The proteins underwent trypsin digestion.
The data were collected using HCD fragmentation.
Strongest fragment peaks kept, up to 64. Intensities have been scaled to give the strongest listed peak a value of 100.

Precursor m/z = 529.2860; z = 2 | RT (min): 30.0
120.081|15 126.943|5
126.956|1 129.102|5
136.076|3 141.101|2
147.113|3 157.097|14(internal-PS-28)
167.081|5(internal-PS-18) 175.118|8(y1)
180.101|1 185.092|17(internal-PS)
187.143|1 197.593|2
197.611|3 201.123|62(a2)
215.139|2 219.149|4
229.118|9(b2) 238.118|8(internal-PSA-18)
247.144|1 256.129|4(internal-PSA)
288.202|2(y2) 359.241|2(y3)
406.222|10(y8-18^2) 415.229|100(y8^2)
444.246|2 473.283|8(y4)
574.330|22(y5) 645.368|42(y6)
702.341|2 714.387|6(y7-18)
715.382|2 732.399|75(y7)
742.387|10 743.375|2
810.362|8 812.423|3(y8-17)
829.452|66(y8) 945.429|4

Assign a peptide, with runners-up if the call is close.
1) DLPSATNALR (near certain)

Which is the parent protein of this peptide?
U1 small nuclear ribonucleoprotein A (SNRPA, A0A2B4SZX6), residues 58 to 67.